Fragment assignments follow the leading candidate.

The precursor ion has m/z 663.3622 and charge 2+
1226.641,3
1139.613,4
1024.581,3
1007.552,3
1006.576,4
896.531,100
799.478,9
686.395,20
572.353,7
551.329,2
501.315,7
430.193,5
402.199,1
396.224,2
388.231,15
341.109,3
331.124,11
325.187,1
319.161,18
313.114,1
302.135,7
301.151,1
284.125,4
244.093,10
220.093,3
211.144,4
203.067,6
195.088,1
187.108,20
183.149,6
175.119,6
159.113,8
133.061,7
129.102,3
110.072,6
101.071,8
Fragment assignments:
ion	m/z
y1	175.119
y4	388.231
y5	501.315
y6	572.353
y7	686.395
y8	799.478
y9	896.531
y10	1024.581
y11	1139.613
y12	1226.641
b2	187.108
b3	302.135
b4	430.193
b3-H2O	284.125
a2	159.113
a4	402.199
internal-PI-CO	183.149
internal-SD	203.067
internal-PI	211.144
internal-DQ	244.093
internal-SDQ-H2O	313.114
internal-PIN	325.187
internal-SDQ	331.124
internal-PINA	396.224
immonium Q	101.071
Hits:
1) VSDQPINAIGGVR (prob. 99%)
Chemical formula: C56H96N18O19; Share of listed intensity explained: 84%; Cleavages seen: 10 of 12; Neutral mass: 1324.710 Da; Order taken from the database: G10-V12

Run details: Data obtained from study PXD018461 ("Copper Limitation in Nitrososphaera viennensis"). The sample originates from Nitrososphaera viennensis EN76. Recorded for this sample: strain: EN76; material: cells; treatment: copper limitation (TETA chelator); time: 13 days; extract: TRIzol protein extract. The peptides come from proteins digested with trypsin. The mass spectrometer used for acquisition was Q Exactive Plus. Fragment peaks have been charge-reduced to 1+ wherever their charge could be determined.